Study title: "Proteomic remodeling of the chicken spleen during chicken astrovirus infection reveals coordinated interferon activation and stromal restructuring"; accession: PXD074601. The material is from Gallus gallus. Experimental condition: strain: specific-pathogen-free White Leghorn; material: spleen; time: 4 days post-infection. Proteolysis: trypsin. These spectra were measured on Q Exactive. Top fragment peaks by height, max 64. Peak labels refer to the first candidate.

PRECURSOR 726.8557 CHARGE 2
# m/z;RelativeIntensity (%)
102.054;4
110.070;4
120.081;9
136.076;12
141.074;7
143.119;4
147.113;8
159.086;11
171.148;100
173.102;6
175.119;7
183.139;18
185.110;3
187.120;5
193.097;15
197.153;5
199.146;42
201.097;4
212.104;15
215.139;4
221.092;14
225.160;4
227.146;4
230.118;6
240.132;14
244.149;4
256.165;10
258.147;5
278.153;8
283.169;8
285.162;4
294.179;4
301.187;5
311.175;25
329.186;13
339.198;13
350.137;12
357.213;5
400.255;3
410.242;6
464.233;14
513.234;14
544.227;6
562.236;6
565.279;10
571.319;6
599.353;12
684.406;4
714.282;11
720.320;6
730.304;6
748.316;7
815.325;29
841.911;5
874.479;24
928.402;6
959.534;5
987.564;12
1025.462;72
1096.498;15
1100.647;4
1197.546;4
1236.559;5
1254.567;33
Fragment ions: 147.113 -> y(1), 278.153 -> y(2), 464.233 -> y(3), 565.279 -> y(4), 714.282 -> y(5), 815.325 -> y(6), 928.402 -> y(7), 1025.462 -> y(8), 513.234 -> y(8)++, 1096.498 -> y(9), 1197.546 -> y(10), 1254.567 -> y(11), 199.146 -> b(2), 256.165 -> b(3), 357.213 -> b(4), 1236.559 -> y(11)-H2O, 410.242 -> b(5)-H2O, 171.148 -> a(2), 215.139 -> int IT, 258.147 -> int VGT, 562.236 -> int PITC[+45.9877]T, 748.316 -> int PITC[+45.9877]TW
Ranked matches:
1. VVGTAPITC[+45.9877]TWMK	high
Modified residues: methylthio (MMTS) blocking on C9; Calculated mass: 1451.6975 Da; Mass error: -0.4 ppm; Bond coverage: 11 of 12; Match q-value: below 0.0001
Apparently also in the isolation window: GYELLFQPEVVR, charge 2, m/z 725.39; its peaks: 175.119 -> y(1), 221.092 -> b(2), 350.137 -> b(3), 599.353 -> y(5), 874.479 -> y(7), 987.564 -> y(8), 1100.647 -> y(9)